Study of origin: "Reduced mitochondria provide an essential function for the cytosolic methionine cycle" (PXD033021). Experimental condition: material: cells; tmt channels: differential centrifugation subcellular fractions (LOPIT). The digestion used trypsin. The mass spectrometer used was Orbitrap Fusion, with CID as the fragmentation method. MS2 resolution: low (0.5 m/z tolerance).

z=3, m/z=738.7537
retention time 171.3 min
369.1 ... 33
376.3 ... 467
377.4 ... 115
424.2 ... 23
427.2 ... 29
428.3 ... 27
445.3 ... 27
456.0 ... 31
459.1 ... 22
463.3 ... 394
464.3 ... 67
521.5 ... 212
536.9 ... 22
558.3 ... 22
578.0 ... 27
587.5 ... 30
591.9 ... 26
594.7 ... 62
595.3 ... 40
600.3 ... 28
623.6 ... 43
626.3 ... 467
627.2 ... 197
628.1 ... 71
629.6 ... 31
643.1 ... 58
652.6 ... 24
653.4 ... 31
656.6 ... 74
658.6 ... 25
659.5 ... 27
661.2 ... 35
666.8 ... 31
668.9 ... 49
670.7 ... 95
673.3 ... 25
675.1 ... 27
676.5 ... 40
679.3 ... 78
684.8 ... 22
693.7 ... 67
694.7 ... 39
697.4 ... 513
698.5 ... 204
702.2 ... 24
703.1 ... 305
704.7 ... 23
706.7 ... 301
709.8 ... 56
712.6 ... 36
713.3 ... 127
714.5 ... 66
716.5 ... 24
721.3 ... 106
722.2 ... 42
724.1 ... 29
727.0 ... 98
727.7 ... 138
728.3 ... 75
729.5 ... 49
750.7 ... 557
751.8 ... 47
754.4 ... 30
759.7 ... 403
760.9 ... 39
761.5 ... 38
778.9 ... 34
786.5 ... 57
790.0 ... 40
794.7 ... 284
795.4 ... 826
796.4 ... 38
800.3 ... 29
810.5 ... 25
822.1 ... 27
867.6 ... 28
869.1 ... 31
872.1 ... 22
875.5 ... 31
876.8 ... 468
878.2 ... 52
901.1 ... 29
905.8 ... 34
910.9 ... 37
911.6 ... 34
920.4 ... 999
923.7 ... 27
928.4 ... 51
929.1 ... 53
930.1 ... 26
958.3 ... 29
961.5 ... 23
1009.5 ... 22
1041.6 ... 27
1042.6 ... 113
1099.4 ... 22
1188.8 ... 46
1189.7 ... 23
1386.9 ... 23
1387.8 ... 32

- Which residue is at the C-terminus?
  K = lysine.

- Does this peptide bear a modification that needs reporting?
  Yes. To be listed: a TMT 6/10/11-plex tag on the N-terminus and a TMT 6/10/11-plex tag on K15.

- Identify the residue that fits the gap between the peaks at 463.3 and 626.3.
  The spacing of 163.0 matches tyrosine (Y), whose residue mass is 163.1.

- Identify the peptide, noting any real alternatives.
  [TMT6plex]-LQEISQIFDTIAYSK[TMT6plex]
P(correct): 0.99

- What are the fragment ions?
  376.3: y1
463.3: y2
626.3: y3
697.4: y4
810.5: y5
600.3: b3
713.3: b4
1041.6: b7
521.5: b7++
703.1: b10++
759.7: b11++
795.4: b12++
876.8: b13++
920.4: b14++
445.3: y2-H2O
679.3: y4-H2O
377.4: y1 M+1
464.3: y2 M+1
627.2: y3 M+1
698.5: y4 M+1
714.5: b4 M+1

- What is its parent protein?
  Aminopeptidase M1 (PAPYR_6643, A0ABQ8UEW3), residues 440 to 454.